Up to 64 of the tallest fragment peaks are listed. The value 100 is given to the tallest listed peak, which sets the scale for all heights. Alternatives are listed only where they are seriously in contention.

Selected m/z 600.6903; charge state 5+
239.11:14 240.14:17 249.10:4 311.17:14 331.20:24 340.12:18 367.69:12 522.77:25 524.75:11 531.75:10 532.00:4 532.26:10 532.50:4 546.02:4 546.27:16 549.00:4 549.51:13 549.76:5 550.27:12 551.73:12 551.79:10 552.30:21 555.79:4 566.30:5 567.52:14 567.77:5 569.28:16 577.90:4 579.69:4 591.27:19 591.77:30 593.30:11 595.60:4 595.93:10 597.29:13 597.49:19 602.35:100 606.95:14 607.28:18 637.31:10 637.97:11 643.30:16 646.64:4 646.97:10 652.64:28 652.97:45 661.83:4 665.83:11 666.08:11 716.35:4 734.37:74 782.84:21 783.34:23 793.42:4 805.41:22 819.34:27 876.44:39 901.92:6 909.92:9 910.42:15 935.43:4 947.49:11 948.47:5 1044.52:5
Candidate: HSDHRADSRREQASANHPAAAPSTGSSAK - 90%
Elemental formula: C119H191N47O45 | Calculated monoisotopic mass: 2998.4102 Da | Intensity explained: 46% | Protein: Protein Jumonji (JARID2, Q92833) | Protein positions: 253-281 | Taxon: Homo sapiens
Fragment ions: 240.14 = int PAA | 311.17 = int PAAA | 340.12 = b3 | 367.69 = y8++ | 522.77 = y12++ | 531.75 = b9++ | 597.29 = p-NH3^5 | 597.49 = p-NH3^5 M+1 | 606.95 = b16+++ | 607.28 = b16+++ M+1 | 637.31 = y7 | 652.64 = b17+++ | 652.97 = b17+++ M+1 | 716.35 = y8-H2O | 734.37 = y8 | 805.41 = y9 | 819.34 = b7 | 876.44 = y10 | 909.92 = b16++ | 910.42 = b16++ M+1 | 947.49 = y11 | 1044.52 = y12

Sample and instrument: The material is from Homo sapiens. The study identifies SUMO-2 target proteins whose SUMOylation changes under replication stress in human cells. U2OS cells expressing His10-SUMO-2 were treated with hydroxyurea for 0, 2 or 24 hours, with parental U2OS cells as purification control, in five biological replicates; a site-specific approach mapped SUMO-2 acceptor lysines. Sample conditions: strain: U2OS; treatment: hydroxyurea; time: 24 h; extract: His10-SUMO-2 conjugate purification (denaturing). Proteins were cut into peptides with trypsin. The data were collected using HCD fragmentation.